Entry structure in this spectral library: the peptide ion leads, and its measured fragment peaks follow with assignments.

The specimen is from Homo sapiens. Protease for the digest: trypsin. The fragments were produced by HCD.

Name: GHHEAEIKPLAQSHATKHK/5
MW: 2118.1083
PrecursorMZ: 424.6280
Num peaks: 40
110.072 31 Imm-H
129.102 100 y1-H2O+
130.086 7 y1-NH3+
147.113 15 y1+
156.077 8
183.150 21
194.650 7
195.088 10 b2+
211.144 10
252.619 7
266.161 8 y2-H2O+
266.617 7 b5++
284.173 7 y2+
314.137 11 b3-H2O+
318.180 18
332.146 6 b3+
377.951 7
413.218 10
415.725 7
417.627 8
420.635 9
421.028 11 precursor-H2O^5
421.224 16 precursor-NH3^5
421.428 4 precursor-NH3^5 isotope
421.829 7
460.241 8 y8-NH3++
461.188 7 b4+
463.713 11
464.221 7
476.764 29
504.271 7 y9++
540.808 7
543.290 7
584.350 4 y5+
600.833 7
609.340 10 y11++
661.268 12 b6+
671.354 7
742.388 17
774.351 8 b7+
Probability: 99%

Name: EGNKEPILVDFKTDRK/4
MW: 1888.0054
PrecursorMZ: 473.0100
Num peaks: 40
102.055 21 a1+
110.072 27
115.087 13
120.081 36 Imm-F
126.056 9
129.102 100 y1-H2O+
130.086 10 y1-NH3+
136.076 42
147.113 18 y1+
159.092 10
175.119 33
183.149 11
185.165 22
187.108 28
195.113 12
197.129 15
199.180 11
226.118 14
244.165 11
287.634 12
289.164 15
303.214 16 y2+
341.220 18
391.192 15
397.731 27 y6++
438.271 29
455.239 21 y7++
480.267 13
504.776 13 y8++
519.287 34 y4+
522.231 22
540.241 34 b5-H2O+
561.318 28 y9++
577.320 14
637.293 19 b6-H2O+
647.383 15 y5+
674.370 27
747.456 17
794.444 13 y6+
909.477 26 y7+
Probability: 99%

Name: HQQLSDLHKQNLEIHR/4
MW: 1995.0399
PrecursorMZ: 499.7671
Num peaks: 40
110.072 96 Imm-H
155.093 19
175.119 48 y1+
249.098 16 b2-NH3+
251.151 15 internal LH
266.125 34 b2+
312.178 53 y2+
353.722 11
376.173 26 b3-H2O+
392.220 15 y9+++
394.183 41 b3+
425.262 94 y3+
429.914 34 y10+++
472.259 37
495.265 16 precursor-H2O++++
495.513 26 precursor-NH3++++
495.763 17 precursor-NH3++++ isotope
507.268 21 b4+
515.270 9
519.300 21 y8++
536.298 22 y4-H2O+
554.307 100 y4+
571.976 9
587.825 32 y9++
608.316 14 b10++
614.330 10
614.660 17
644.369 13 y10++
656.823 11 b11-NH3++
665.340 24 b11++
667.390 11 y5+
701.887 14 y11++
709.327 60 b6+
745.399 19 y12++
781.432 12 y6+
786.400 11 b13++
814.434 10
822.414 15 b7+
909.490 20 y7+
1037.579 13 y8+
Probability: 99%

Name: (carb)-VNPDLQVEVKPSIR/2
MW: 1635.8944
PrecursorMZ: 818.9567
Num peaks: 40
228.134 9 internal QV
254.162 14
257.125 9 b2+
260.197 6
272.172 16
280.166 8 internal PSI-H2O
294.183 8
298.176 9 internal PSI
407.266 7
417.251 9
454.231 19 internal PDLQ
469.206 18 b4+
472.287 51 y4+
507.297 7
582.292 8 b5+
584.858 9 y10++
591.351 97
600.387 24 y5+
690.894 80 y12++
699.456 17 y6+
707.378 100
739.398 10 y13-NH3++
747.920 25 y13++
797.456 21
801.451 8
810.450 8 precursor-NH3++
828.489 38 y7+
829.505 7
927.560 42 y8+
928.578 16
937.433 7
954.425 28
968.508 8
1055.623 42 y9+
1154.552 7
1160.596 18
1168.706 18 y10+
1180.569 17
1283.722 8 y11+
1380.775 30 y12+
Probability: 99%